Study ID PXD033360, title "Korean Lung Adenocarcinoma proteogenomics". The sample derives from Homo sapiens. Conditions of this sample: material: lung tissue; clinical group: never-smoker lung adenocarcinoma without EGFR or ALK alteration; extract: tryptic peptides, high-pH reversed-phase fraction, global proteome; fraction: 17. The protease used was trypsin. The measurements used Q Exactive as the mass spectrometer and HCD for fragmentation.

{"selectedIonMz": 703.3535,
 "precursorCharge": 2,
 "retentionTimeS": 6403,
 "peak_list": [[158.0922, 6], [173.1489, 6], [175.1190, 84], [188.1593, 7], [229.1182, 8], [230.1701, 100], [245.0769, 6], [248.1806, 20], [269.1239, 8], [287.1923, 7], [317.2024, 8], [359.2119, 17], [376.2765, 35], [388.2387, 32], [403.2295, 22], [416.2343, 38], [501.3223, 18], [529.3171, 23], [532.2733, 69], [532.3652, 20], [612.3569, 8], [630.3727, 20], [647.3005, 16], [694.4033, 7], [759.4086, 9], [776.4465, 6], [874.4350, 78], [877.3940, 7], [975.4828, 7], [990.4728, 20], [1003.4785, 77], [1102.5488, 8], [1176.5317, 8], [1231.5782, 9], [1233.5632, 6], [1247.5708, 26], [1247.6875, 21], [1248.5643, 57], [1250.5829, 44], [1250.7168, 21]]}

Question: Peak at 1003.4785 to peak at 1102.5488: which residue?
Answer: Subtraction gives 99.0703, which matches the residue mass of valine (V) (99.0684).

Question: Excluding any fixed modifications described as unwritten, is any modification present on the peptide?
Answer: Yes, it carries a TMT 6/10/11-plex tag on the N-terminus.

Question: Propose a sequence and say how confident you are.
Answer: (+229.16)-GELTEDEVER
Est. probability: 99%

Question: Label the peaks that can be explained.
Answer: 158.0922 (y1-NH3) | 175.1190 (y1) | 229.1182 (internal EV) | 230.1701 (cleaved tag) | 245.0769 (internal ED) | 287.1923 (b1) | 388.2387 (a2) | 403.2295 (y3) | 416.2343 (b2) | 501.3223 (a3) | 529.3171 (b3) | 532.2733 (y4) | 612.3569 (b4-H2O) | 647.3005 (y5) | 759.4086 (b5) | 874.4350 (b6) | 877.3940 (y7) | 975.4828 (a7) | 990.4728 (y8) | 1003.4785 (b7) | 1102.5488 (b8) | 1231.5782 (b9)